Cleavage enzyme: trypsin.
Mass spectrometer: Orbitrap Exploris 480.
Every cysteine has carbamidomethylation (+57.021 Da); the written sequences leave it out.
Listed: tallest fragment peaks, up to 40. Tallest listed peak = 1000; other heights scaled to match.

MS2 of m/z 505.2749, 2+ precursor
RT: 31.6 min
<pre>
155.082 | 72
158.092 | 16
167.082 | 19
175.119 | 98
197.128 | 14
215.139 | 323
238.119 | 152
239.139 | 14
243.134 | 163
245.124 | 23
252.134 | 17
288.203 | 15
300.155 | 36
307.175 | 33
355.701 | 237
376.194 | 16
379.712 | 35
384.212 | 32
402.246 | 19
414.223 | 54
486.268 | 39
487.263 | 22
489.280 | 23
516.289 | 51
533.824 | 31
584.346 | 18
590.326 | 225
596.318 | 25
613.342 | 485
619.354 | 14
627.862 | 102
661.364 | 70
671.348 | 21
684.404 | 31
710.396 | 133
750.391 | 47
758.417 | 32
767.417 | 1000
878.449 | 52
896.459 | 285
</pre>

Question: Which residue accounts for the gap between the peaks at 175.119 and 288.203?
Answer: The observed gap, 113.084, agrees with the residue mass of leucine or isoleucine (L/I), 113.084.

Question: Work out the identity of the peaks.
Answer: 155.082 (int GP) | 158.092 (y1-NH3) | 175.119 (y1) | 215.139 (a2) | 243.134 (b2) | 252.134 (int GPP) | 288.203 (y2) | 300.155 (b3) | 307.175 (y5²⁺) | 355.701 (y6²⁺) | 384.212 (y7²⁺) | 402.246 (y3) | 516.289 (y4) | 596.318 (y5-NH3) | 613.342 (y5) | 710.396 (y6) | 750.391 (y7-NH3) | 767.417 (y7) | 878.449 (y8-H2O) | 896.459 (y8)

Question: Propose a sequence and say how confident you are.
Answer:
#1 IEGPPNNIR | 99%

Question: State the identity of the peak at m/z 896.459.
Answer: The m/z 896.459 peak is y8, meaning the last 8 residues (EGPPNNIR), charge 1+.

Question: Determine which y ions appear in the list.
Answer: y1, y2, y3, y4, y5, y6, y7 and y8.